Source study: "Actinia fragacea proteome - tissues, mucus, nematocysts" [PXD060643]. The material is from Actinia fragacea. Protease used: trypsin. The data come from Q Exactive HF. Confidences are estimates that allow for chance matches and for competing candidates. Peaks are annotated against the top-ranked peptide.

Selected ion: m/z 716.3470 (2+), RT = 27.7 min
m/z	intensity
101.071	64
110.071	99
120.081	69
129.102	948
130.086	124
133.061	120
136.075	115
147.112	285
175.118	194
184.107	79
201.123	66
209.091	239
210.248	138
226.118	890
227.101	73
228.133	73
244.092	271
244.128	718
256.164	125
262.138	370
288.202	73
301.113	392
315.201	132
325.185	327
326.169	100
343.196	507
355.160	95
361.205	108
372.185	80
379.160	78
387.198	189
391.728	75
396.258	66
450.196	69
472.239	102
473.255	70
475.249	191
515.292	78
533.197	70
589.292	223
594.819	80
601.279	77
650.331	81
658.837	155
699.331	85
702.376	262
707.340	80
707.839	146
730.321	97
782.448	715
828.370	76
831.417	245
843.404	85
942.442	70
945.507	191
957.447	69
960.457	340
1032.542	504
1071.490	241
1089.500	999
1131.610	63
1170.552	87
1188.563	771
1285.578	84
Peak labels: 147.11: y1 +K; 262.14: y2 +D; 361.21: y3 +V; 475.25: y4 +N; 589.29: y5 +N; 702.38: y6 +L; 831.42: y7 +E; 960.46: y8 +E; 1089.50: y9 +E; 1188.56: y10 +V; 658.84: y11^2+ +K; 244.13: b2 +DK; 343.20: b3 +V; 472.24: b4 +E; 601.28: b5 +E; 730.32: b6 +E; 843.40: b7 +L; 957.45: b8 +N; 1071.49: b9 +N; 1170.55: b10 +V; 1285.58: b11 +D; 129.10: y1-18; 130.09: y1-17; 942.44: y8-18; 226.12: b2-18; 227.10: b2-17; 325.19: b3-18; 326.17: b3-17; 315.20: a3; 707.34: parent-18^2+; 707.84: parent-17^2+; 228.13: internal-LN
Call: DKVEEELNNVDK
P(correct): 90%
Modified residues: none
Formula: C59H98N16O25
Theoretical neutral mass: 1430.6889 Da
Matched intensity: 66%
Bond coverage: 11 of 11
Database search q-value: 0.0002
From protein: Oligomycin sensitivity conferral protein (LOC116305289, A0A6P8IVB4)
Location: 62-73
Neutral mass: 1430.679 Da
Cleavage: one end was not made by the enzyme